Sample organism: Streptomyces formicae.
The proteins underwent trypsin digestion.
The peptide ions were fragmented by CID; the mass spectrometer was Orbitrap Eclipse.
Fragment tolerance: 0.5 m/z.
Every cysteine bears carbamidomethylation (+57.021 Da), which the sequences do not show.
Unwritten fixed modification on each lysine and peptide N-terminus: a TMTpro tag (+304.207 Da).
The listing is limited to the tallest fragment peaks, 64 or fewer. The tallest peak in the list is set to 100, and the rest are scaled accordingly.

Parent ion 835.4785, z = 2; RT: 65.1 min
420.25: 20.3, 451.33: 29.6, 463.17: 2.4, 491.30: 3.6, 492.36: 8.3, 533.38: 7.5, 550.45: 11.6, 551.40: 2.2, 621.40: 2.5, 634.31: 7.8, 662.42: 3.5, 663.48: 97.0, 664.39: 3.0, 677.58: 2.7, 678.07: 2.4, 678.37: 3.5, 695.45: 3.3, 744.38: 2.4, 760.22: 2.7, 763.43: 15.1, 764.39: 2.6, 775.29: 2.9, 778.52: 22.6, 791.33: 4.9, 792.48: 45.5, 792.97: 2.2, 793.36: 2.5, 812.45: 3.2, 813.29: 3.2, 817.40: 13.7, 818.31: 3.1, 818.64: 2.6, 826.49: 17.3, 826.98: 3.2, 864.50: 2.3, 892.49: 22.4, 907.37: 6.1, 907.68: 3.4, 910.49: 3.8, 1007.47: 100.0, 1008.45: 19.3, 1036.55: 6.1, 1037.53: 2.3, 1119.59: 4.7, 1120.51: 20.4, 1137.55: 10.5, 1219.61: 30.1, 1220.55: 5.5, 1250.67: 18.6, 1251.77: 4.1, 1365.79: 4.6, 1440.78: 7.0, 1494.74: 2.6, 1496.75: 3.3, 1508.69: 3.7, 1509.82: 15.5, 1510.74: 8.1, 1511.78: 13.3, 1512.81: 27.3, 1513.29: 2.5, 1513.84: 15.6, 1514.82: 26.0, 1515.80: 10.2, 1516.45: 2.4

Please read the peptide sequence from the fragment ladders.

The 2+ precursor ion, m/z 835.4785, has neutral mass 1668.942 Da.

From a start of water plus a proton (19.018), the y ions read from the C-terminal end:
y1 451.33: +432.31 = K(+304.21)
y2 550.45: +99.12 = V
y3 663.48: +113.03 = L/I
y4 778.52: +115.04 = D
y5 907.68: +129.16 = E
y6 1036.55: +128.87 = E
y7 1137.55: +101.00 = T
y8 1250.67: +113.12 = L/I
The whole peptide (MH+) lies 419.28 above the last y ion, matching D with the terminal +304.21

The b ladder begins at 1.007 (a proton) and is read from the N-terminus:
b1 420.25: +419.24 = D with the terminal +304.21
b3 634.31: +214.06 = a gap consistent with D + V, or L/I + T
b4 763.43: +129.12 = E
b5 892.49: +129.06 = E
b6 1007.47: +114.98 = D
b7 1120.51: +113.04 = L/I
b8 1219.61: +99.10 = V
Last b -> MH+ - H2O (whole peptide): 432.33 = K(+304.21)

Match: DLTEEDLVK, calculated mass 1668.943 Da. Caveat: nothing in these steps tells L from I.

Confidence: 99%
Fragment annotation:
b1	420.25
y1	451.33
y2	550.45
y2 iso1	551.40
b3	634.31
y3	663.48
y3 iso1	664.39
b4	763.43
b4 iso1	764.39
y4	778.52
p-H2O²⁺	826.49
a5	864.50
b5	892.49
y5	907.68
b6	1007.47
b6 iso1	1008.45
y6	1036.55
y6 iso1	1037.53
y7-H2O	1119.59
b7	1120.51
y7	1137.55
b8	1219.61
b8 iso1	1220.55
y8	1250.67
y8 iso1	1251.77